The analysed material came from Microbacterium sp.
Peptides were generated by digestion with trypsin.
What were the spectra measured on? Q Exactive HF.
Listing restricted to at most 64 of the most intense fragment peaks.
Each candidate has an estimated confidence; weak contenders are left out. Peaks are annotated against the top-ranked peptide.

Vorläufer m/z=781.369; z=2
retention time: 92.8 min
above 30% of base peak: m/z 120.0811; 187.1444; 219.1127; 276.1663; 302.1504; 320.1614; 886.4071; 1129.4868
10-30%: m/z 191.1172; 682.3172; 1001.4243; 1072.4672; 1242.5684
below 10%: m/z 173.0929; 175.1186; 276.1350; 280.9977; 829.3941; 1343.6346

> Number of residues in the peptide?
It has 15 residues.

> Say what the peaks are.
{"175.1186": "y1 +R", "276.1663": "y2 +T", "682.3172": "y6", "829.3941": "y7 +F", "886.4071": "y8 +G", "1001.4243": "y9 +D", "1072.4672": "y10 +A", "1129.4868": "y11 +G", "1242.5684": "y12 +L", "1343.6346": "y13 +T", "219.1127": "b2 +FA", "320.1614": "b3 +T", "302.1504": "b3-H2O", "191.1172": "a2", "173.0929": "int. AT", "120.0811": "F immonium"}

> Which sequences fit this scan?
{"FATLGADGFGFSDTR": "almost certain, 99%"}

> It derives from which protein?
Pyruvate dehydrogenase (Acetyl-transferring), homodimeric type (aceE, A0ACD4BAR4, Microbacterium maritypicum), residues 837 to 851; number of other genes with the same peptide: 1.

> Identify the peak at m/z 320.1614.
The peak at m/z 320.1614 is the ion b3, which here means the first 3 residues (FAT), charge 1+.

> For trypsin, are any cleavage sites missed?
The peptide contains none.